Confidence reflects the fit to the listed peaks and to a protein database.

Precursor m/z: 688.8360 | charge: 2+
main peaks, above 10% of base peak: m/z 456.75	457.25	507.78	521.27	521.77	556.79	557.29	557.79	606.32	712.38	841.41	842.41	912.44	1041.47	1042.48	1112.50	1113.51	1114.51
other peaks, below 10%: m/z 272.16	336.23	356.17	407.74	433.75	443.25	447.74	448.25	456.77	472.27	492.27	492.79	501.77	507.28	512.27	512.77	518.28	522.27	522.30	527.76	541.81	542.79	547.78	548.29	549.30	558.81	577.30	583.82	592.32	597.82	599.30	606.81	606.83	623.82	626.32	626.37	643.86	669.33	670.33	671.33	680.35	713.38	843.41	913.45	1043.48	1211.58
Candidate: SRPEELEAEAVF [99%]
Modifications: none
Monoisotopic mass: 1375.6620 Da
Error: -3.3 ppm
Neutral mass: 1375.657 Da
Residues whose order the peaks leave open: S1-E5
Annotated peaks: y3 = 336.23, b8²⁺ = 456.75, b9-H2O²⁺ = 512.27, y5-H2O = 518.28, b9²⁺ = 521.27, b10²⁺ = 556.79, b5 = 599.30, b11²⁺ = 606.32, b6 = 712.38, b7 = 841.41, b7+i = 842.41, b8 = 912.44, b8+i = 913.45, b9 = 1041.47, b9+i = 1042.48, b10 = 1112.50, b10+i = 1113.51, b11 = 1211.58

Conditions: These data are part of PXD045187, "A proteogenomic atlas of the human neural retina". The sample is from Homo sapiens. Retina homogenised, reduced/alkylated, in-solution digestion with trypsin, chymotrypsin or LysC+AspN; Evosep One C18 (30 samples/day), timsTOF Pro 2, positive mode dda-PASEF. Experimental condition: material: neural retina; clinical group: healthy (no visual impairment). The protein sample was treated with chymotrypsin for digestion. Measured on timsTOF Pro 2. Fragments were measured at unit resolution, so match them within 0.5 m/z.